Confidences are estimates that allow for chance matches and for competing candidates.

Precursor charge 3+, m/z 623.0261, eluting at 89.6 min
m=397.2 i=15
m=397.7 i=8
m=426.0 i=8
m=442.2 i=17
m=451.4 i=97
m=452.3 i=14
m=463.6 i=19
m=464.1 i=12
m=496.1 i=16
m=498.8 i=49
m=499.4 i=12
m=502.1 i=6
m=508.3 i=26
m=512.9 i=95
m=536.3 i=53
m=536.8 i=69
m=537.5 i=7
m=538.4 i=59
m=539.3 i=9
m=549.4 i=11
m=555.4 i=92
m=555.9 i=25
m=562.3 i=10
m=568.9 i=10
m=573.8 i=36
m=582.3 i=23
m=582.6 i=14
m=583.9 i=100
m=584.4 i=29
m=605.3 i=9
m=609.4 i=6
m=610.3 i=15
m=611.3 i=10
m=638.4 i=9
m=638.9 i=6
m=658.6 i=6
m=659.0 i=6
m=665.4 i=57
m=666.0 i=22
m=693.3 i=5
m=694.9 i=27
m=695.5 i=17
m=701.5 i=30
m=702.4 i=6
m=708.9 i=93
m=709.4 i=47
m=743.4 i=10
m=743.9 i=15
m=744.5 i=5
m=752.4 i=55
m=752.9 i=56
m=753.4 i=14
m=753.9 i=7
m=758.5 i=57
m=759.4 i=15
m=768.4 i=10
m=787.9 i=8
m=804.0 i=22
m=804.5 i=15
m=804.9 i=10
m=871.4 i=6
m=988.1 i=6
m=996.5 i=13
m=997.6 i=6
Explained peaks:
y1	451.4
y2	538.4
y3	701.5
y4	758.5
y5	871.4
b6++	442.2
b7	996.5
b7++	498.8
b8++	555.4
b9++	583.9
b10++	665.4
y2 13C	539.3
y3 13C	702.4
y4 13C	759.4
b7 13C	997.6
Assignment: (tmtpro)-FAASMALIGYSK(tmtpro)
Conf.: 0.90
Lower-ranked matches: none close
Calculated mass: 1866.0570 Da; Mass error: -0.3 ppm; Intensity explained: 37%; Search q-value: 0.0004; Neutral mass: 1866.056 Da

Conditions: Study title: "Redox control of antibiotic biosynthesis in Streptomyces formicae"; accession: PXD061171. The analysed material came from Streptomyces formicae. Sample conditions: material: whole-cell biomass; medium: SFM agar; time: 5 days growth. The proteins were cleaved with trypsin. Peptides were fragmented with CID and the spectra were recorded on Orbitrap Eclipse. Fragments were measured at unit resolution, so match them within 0.5 m/z.